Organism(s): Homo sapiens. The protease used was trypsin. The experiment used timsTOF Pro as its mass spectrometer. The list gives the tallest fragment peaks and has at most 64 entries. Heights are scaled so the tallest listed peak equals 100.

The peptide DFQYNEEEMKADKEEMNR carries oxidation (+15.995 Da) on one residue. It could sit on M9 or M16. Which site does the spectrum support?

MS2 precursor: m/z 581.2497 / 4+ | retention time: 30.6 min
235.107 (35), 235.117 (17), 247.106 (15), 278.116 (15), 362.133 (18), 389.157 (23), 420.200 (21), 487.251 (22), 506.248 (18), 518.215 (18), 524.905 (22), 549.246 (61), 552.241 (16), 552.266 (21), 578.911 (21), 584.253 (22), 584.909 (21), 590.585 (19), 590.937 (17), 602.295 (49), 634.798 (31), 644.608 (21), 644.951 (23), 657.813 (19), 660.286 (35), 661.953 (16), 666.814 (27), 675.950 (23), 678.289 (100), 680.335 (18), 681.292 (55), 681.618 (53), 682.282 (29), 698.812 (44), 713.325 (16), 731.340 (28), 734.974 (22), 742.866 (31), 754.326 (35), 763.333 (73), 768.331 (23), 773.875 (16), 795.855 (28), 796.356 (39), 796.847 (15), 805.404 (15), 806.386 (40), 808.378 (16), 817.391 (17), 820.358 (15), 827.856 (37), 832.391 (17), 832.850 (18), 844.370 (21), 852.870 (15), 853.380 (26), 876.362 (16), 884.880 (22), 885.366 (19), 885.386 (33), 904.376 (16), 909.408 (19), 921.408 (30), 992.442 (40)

M9 accounts for y4 at 549.246, y5 at 678.289 and y6 at 806.386, which M16 cannot do. Result: site M9, DFQYNEEEM[Oxidation]KADKEEMNR.

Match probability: 99%
Peaks accounted for: 420.20 (y3) | 549.25 (y4) | 678.29 (y5) | 806.39 (y6) | 921.41 (y7) | 992.44 (y8) | 698.81 (y11 2+) | 763.33 (y12 2+) | 827.86 (y13 2+) | 552.24 (y13 3+) | 884.88 (y14 2+) | 644.61 (y15 3+) | 660.29 (y5-H2O) | 904.38 (y7-NH3) | 552.27 (y9-NH3 2+) | 666.81 (y11-CH4SO 2+) | 731.34 (y12-CH4SO 2+) | 754.33 (y12-H2O 2+) | 795.86 (y13-CH4SO 2+) | 876.36 (y14-NH3 2+) | 235.11 (a2) | 796.36 (y13-CH4SO 2+ isotope) | 885.39 (y14 2+ isotope)